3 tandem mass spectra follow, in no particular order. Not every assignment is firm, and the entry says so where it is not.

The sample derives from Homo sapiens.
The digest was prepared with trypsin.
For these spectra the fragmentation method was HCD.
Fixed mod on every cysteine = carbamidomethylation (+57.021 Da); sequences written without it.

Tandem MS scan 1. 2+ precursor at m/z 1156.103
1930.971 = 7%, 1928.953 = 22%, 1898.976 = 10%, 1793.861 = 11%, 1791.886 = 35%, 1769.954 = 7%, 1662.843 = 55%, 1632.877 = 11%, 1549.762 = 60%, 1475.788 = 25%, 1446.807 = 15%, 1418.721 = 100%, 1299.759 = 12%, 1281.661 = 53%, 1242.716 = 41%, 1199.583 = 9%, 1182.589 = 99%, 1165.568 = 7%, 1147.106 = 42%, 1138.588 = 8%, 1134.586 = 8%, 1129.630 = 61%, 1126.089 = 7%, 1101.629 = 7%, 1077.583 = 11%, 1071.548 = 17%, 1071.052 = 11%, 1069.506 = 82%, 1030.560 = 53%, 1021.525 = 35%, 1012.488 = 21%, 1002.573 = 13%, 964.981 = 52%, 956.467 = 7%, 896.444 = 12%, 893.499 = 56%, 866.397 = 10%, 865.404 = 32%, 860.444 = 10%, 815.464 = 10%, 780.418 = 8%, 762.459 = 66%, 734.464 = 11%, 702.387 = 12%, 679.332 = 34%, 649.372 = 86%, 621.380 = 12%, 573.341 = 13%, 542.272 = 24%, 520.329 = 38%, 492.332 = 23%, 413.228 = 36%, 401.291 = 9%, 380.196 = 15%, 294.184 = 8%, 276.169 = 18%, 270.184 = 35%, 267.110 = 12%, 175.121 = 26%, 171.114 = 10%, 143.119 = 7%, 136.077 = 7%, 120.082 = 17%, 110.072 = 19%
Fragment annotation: [(175.121, "y1 +R"), (276.169, "y2 +T"), (413.228, "y3 +H"), (542.272, "y4 +E"), (679.332, "y5 +H"), (1012.488, "y7 +FW"), (1069.506, "y8 +G"), (1182.589, "y9 +L"), (1281.661, "y10 +V"), (1418.721, "y11 +H"), (1549.762, "y12 +M"), (1662.843, "y13 +L"), (1791.886, "y14 +E"), (896.444, "y14^2"), (1928.953, "y15 +H"), (964.981, "y15^2"), (1021.525, "y16^2 +L"), (1071.052, "y17^2 +V"), (171.114, "b2 +GI"), (270.184, "b3 +V"), (520.329, "b5 +LH"), (649.372, "b6 +E"), (762.459, "b7 +L"), (893.499, "b8 +M"), (1030.560, "b9 +H"), (1129.630, "b10 +V"), (1242.716, "b11 +L"), (1446.807, "b13 +GF"), (1632.877, "b14 +W"), (1769.954, "b15 +H"), (1898.976, "b16 +E"), (1165.568, "y9-17"), (956.467, "y15-17^2"), (143.119, "a2"), (492.332, "a5"), (621.380, "a6"), (734.464, "a7"), (1101.629, "a10"), (1147.106, "prec-18^2"), (267.110, "int HE"), (380.196, "int LHE"), (110.072, "imm(H)"), (120.082, "imm(F)"), (1071.548, "y17^2+i")]
Putative IDs:
1. GIVLHELMHVLGFWHEHTR - 99%
Molecular formula: C107H159N31O25S
Order taken from the database: G1-I2

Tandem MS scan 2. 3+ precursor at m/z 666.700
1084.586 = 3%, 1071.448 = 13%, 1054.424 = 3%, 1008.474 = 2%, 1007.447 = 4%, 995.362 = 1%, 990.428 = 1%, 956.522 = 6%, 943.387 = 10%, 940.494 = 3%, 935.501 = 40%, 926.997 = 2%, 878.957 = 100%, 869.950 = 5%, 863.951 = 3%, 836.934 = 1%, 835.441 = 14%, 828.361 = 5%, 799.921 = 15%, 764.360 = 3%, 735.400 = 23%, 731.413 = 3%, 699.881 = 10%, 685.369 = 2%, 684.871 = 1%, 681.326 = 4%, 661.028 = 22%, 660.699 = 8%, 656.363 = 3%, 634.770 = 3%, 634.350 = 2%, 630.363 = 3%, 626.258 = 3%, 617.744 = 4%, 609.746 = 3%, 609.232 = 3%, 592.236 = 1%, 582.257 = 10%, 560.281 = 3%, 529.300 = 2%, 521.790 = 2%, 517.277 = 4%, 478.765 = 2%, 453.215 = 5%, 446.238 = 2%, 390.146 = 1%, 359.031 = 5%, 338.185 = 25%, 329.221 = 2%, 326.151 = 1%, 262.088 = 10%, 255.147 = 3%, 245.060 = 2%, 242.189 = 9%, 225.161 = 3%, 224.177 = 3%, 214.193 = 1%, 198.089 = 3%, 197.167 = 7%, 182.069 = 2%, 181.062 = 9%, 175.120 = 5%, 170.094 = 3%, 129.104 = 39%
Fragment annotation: [(175.120, "y1 +R"), (446.238, "y4 +SSP"), (517.277, "y5 +A"), (630.363, "y6 +L"), (731.413, "y7 +T"), (956.522, "y9 +PQ"), (478.765, "y9^2"), (1084.586, "y10 +Q"), (656.363, "y12^2 +AR"), (699.881, "y13^2 +S"), (735.400, "y14^2 +A"), (799.921, "y15^2 +E"), (835.441, "y16^2 +A"), (878.957, "y17^2 +S"), (935.501, "y18^2 +L"), (242.189, "b2 +KL"), (329.221, "b3 +S"), (529.300, "b5 +AE"), (521.790, "b10^2"), (634.350, "b12^2 +PQ"), (684.871, "b13^2 +T"), (255.147, "y2-17"), (869.950, "y17-18^2"), (224.177, "b2-18"), (225.161, "b2-17"), (214.193, "a2"), (660.699, "prec-18^3"), (661.028, "prec-17^3")]
Putative IDs:
1. KLSAEASARQPQTLASSPR - 99%
Molecular formula: C83H144N28O29
Order taken from the database: A8-R9, P11-Q12, S16-P18

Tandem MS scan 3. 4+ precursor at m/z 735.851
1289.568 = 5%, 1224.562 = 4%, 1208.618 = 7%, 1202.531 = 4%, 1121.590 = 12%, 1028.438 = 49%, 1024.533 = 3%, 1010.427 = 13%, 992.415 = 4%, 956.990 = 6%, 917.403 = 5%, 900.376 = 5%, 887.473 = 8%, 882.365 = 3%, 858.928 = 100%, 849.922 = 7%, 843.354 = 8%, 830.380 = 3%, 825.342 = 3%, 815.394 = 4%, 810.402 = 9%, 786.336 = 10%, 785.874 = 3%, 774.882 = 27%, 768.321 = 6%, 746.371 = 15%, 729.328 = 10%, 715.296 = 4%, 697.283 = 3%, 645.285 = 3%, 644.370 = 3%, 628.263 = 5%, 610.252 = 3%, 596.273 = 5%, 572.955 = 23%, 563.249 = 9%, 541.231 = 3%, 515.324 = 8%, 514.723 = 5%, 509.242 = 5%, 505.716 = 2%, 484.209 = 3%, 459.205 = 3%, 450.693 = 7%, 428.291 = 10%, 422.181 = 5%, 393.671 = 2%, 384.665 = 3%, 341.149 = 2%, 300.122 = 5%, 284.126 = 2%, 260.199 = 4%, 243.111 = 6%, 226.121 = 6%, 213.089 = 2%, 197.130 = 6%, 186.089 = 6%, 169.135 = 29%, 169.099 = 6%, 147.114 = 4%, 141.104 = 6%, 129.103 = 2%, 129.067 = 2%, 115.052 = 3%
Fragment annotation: [(147.114, "y1 +K"), (260.199, "y2 +L"), (428.291, "y4 +PA"), (515.324, "y5 +S"), (644.370, "y6 +E"), (887.473, "y8 +GW"), (1024.533, "y9 +H"), (1121.590, "y10 +P"), (1208.618, "y11 +S"), (746.371, "y14^2 +PGE"), (774.882, "y15^2 +G"), (810.402, "y16^2 +A"), (858.928, "y17^2 +P"), (572.955, "y17^3"), (956.990, "y19^2 +PV"), (300.122, "b3 +SPD"), (484.209, "b5 +PS"), (541.231, "b6 +G"), (628.263, "b7 +S"), (715.296, "b8 +S"), (786.336, "b9 +A"), (843.354, "b10 +G"), (900.376, "b11 +G"), (1028.438, "b12 +Q"), (1224.562, "b14 +PV"), (129.103, "y1-18"), (849.922, "y17-18^2"), (610.252, "b7-18"), (697.283, "b8-18"), (768.321, "b9-18"), (825.342, "b10-18"), (882.365, "b11-18"), (1010.427, "b12-18"), (115.052, "int GG"), (129.067, "int AG"), (141.104, "int PA-28"), (169.099, "int PA"), (169.135, "int PV-28"), (186.089, "int GQ"), (197.130, "int PV"), (213.089, "int PD"), (226.121, "int QP"), (243.111, "int GGQ"), (284.126, "int PGE"), (341.149, "int GPGE"), (509.242, "int PAGPGE")]
Putative IDs:
1. SPDPSGSSAGGQPVPAGPGESPHGWESPALK - 65%
2. PSDPSGSSAGGQPVPAGPGESPHGWESPALK - 30%